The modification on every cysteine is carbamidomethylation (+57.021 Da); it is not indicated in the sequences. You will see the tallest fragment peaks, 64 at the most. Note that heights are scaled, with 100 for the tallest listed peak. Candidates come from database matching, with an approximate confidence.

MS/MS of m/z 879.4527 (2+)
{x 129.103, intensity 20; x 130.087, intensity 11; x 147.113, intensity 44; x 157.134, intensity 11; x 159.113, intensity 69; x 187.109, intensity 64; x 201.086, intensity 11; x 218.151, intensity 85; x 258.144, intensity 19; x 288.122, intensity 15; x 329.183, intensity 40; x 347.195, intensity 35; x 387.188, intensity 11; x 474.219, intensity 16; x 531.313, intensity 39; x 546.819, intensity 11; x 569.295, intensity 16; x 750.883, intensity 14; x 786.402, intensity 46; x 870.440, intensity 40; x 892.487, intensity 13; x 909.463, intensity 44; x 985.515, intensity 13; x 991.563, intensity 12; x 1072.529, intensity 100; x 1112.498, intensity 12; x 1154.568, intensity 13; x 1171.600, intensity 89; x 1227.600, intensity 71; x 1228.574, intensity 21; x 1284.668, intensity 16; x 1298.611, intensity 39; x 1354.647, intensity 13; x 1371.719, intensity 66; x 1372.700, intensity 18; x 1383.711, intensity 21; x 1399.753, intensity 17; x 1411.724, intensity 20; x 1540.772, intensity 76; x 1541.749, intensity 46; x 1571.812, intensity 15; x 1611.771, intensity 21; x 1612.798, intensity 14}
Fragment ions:
147.113 y1 +K
218.151 y2 +A
347.195 y3 +E
531.313 y5 +AI
909.463 y9
1072.529 y10 +Y
1171.600 y11 +V
1284.668 y12 +I
1371.719 y13 +S
750.883 y14²⁺ +E
1571.812 y15 +A
786.402 y15²⁺
187.109 b2 +SV
258.144 b3 +A
387.188 b4 +E
474.219 b5 +S
1227.600 b12
1298.611 b13 +A
1411.724 b14 +I
1540.772 b15 +E
1611.771 b16 +A
129.103 y1-H2O
130.087 y1-NH3
329.183 y3-H2O
1154.568 y11-NH3
569.295 b6-H2O
159.113 a2
1383.711 a14
870.440 precursor-H2O²⁺
201.086 int AE
288.122 int AES
Ranking: {"SVAESIVYGALDAIEAK with a sodium ion in place of a proton (+21.982 Da); the site is not settled": "probable, 90%"}
Protein's organism: Brucella abortus
Neutral mass: 1756.891 Da

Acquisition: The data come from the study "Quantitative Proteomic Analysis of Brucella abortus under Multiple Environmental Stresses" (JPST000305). Organism: Brucella abortus. Protein digestion was performed with trypsin. The spectra were recorded on Q Exactive.